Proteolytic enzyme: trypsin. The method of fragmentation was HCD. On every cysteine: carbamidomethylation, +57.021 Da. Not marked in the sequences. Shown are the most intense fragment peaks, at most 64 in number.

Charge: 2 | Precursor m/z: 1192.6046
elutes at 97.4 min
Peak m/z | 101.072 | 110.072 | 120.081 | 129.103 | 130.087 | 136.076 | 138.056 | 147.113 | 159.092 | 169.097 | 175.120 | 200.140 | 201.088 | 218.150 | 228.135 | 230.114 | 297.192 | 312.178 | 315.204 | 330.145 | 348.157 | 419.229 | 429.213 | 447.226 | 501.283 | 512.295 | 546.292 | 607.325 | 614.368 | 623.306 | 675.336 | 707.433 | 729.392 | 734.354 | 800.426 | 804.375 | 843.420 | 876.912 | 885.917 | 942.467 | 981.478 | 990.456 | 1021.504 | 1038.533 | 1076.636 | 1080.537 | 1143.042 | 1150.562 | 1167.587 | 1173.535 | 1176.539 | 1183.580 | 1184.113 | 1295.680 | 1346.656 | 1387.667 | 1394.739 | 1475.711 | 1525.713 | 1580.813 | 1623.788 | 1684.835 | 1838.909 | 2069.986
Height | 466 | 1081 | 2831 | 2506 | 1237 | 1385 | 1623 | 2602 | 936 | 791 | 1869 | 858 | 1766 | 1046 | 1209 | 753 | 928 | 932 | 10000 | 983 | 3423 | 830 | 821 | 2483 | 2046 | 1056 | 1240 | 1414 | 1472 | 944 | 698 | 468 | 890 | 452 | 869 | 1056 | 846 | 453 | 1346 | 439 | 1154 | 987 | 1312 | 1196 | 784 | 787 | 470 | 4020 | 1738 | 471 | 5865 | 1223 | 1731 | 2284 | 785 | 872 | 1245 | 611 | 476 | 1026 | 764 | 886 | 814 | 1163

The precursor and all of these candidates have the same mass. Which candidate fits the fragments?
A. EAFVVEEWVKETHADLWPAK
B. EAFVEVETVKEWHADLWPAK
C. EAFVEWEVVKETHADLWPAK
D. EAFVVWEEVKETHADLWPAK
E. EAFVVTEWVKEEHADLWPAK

Option A. Match counts for b and y ions: 24 for A, 16 for B, 19 for C, 21 for D and 15 for E.

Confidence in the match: near certain
What each peak is:
  110.072 imm(H)
  120.081 imm(F)
  129.103 y1-H2O
  130.087 y1-NH3
  147.113 y1
  159.092 imm(W)
  169.097 internal PA
  200.140 y2-H2O
  201.088 b2
  218.150 y2
  297.192 y3-H2O
  315.204 y3
  330.145 b3-H2O
  348.157 b3
  419.229 a4
  429.213 b4-H2O
  447.226 b4
  501.283 y4
  546.292 b5
  614.368 y5
  675.336 b6
  729.392 y6
  800.426 y7
  804.375 b7
  876.912 b15-H2O^2
  885.917 b15^2
  942.467 b16^2
  990.456 b8
  1021.504 y9-NH3
  1038.533 y9
  1150.562 y10-NH3
  1167.587 y10
  1183.580 prec-H2O^2
  1295.680 y11
  1346.656 b11
  1394.739 y12
  1580.813 y13
  1838.909 y15
  2069.986 b17